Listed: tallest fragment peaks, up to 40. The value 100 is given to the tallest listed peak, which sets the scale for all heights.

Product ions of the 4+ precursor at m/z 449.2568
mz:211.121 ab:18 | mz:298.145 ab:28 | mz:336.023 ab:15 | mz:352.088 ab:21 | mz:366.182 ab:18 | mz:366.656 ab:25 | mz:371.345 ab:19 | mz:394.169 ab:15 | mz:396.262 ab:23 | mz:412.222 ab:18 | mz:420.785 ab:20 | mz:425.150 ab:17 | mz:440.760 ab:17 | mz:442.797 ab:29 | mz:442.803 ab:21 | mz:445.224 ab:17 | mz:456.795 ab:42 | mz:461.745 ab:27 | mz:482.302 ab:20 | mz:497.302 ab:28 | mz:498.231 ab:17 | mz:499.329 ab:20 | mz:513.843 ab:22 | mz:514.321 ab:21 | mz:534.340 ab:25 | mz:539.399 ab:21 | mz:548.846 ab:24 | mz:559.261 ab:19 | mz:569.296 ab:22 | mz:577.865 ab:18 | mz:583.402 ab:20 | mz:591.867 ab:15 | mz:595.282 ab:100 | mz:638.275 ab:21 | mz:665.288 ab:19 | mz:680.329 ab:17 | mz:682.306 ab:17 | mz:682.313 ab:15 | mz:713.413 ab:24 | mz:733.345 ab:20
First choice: ARPKIKAFLSSPEHVN - 0.90
Chemical formula: C81H132N24O22; Monoisotopic mass: 1792.9948 Da; Error: +1.8 ppm; Intensity explained: 29%; Cleavages seen: 5 of 15; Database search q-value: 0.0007
Fragment matches: b_2-17 = 211.12, y_5^2 = 298.15, b_8^2 = 456.80, y_4 = 498.23, y_5 = 595.28, y_6-17 = 665.29, y_6 = 682.31, b_13^2 = 713.41

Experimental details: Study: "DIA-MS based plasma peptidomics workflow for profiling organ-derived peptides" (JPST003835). Species of origin: Mus musculus. Recorded for this sample: material: liver; extract: endogenous peptide extract. Data were acquired on peptides that had not been treated with a protease. For these measurements the instrument was timsTOF HT.